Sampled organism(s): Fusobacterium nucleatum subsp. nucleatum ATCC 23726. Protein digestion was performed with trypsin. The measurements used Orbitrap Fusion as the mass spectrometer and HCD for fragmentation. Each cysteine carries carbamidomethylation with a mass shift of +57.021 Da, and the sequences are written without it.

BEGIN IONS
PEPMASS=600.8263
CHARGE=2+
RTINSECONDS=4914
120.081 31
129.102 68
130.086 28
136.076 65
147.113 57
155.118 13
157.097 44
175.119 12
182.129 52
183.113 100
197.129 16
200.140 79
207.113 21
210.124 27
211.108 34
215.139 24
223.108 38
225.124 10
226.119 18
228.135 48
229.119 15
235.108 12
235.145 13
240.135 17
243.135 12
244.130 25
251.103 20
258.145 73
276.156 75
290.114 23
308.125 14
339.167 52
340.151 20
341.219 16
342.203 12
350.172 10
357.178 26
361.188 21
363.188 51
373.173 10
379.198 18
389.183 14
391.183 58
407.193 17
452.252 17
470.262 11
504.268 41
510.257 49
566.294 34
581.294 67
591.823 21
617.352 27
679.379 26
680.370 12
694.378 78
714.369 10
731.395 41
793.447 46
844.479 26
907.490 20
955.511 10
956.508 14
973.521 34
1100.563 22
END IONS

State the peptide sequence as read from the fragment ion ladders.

Neutral precursor mass: 1199.638 Da, from m/z 600.8263 at charge 2+.

Here is the y series, read from the C-terminus and starting from water plus a proton (19.018):
y1 147.113: +128.095 = K
y2 276.156: +129.043 = E
y3 391.183: +115.027 = D
y4 504.268: +113.085 = L/I
y5 617.352: +113.084 = L/I
y6 731.395: +114.043 = N
y7 844.479: +113.084 = L/I
y8 973.521: +129.042 = E
From the end of the y ladder to the whole peptide (MH+): 227.12 = possibly A + R, or L/I + N, or Q + V

The b ions, taken from the N-terminus, build up from a proton (1.007):
b2 228.135: +227.128 = possibly A + R, or L/I + N, or Q + V
b3 357.178: +129.043 = E
b4 470.262: +113.084 = L/I

Result: [227.128 Da]ELNLLDEK, incomplete where a mass is shown. L is written for L/I.

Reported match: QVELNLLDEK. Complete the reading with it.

227.128 Da is QV, whose residues add up to 227.127.
The whole peptide comes to 1199.640 Da, against 1199.638 measured.

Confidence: firm, 99%
Ions assigned: 129.102 [y1-H2O+]; 130.086 [y1-NH3+]; 147.113 [y1+]; 200.140 [a2+]; 210.124 [b2-H2O+]; 211.108 [b2-NH3+]; 215.139 [int(EL-CO)]; 225.124 [int(EL-H2O)]; 228.135 [b2+]; 229.119 [int(VE)]; 243.135 [int(EL)]; 258.145 [y2-H2O+]; 276.156 [y2+]; 339.167 [b3-H2O+]; 340.151 [b3-NH3+]; 341.219 [int(LNL)]; 342.203 [int(VEL)]; 357.178 [b3+]; 373.173 [y3-H2O+]; 391.183 [y3+]; 452.252 [b4-H2O+]; 470.262 [b4+]; 504.268 [y4+]; 566.294 [b5-H2O+]; 591.823 [prec-H2O++]; 617.352 [y5+]; 679.379 [b6-H2O+]; 714.369 [y6-NH3+]; 731.395 [y6+]; 793.447 [b7-NH3+]; 844.479 [y7+]; 907.490 [b8-H2O+]; 955.511 [y8-H2O+]; 973.521 [y8+]
Probably mixed in: VGSYVLAFSEK, 2+, precursor 600.32. Ions: 157.097 [b2+]; 244.130 [b3+]; 363.188 [y3+]; 407.193 [b4+]; 510.257 [y4+]; 581.294 [y5+]; 694.378 [y6+]; 956.508 [y8+]; 1100.563 [y10+]